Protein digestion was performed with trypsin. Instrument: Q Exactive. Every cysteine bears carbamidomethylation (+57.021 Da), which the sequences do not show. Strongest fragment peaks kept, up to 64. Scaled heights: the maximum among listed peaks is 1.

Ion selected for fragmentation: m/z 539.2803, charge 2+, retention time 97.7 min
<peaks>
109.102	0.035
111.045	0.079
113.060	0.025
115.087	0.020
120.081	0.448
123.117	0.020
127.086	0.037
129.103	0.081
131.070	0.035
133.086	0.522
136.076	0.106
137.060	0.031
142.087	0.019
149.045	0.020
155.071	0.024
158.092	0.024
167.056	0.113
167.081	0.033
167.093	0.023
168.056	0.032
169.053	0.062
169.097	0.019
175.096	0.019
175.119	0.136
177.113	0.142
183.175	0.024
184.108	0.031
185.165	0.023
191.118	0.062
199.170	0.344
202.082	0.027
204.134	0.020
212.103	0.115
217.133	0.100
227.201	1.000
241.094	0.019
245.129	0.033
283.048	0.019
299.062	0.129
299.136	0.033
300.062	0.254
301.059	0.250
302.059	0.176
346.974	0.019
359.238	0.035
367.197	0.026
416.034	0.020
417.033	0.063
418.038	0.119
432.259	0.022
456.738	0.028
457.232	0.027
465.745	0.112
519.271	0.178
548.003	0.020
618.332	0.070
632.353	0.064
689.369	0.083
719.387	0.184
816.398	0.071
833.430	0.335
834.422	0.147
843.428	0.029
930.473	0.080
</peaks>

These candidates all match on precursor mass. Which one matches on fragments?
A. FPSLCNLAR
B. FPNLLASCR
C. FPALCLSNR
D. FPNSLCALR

The peptide is FPNSLCALR (D). Counting the matched b and y ions gives 6 for A, 6 for B, 5 for C and 9 for D.

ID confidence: 99%
Labelled peaks: 120.081 is imm(F); 158.092 is y1-NH3; 175.119 is y1; 217.133 is a2; 245.129 is b2; 299.136 is internal PNS; 359.238 is y3; 456.738 is y8-H2O^2; 457.232 is y8-NH3^2; 465.745 is y8^2; 519.271 is y4; 632.353 is y5; 719.387 is y6; 816.398 is y7-NH3; 833.430 is y7; 930.473 is y8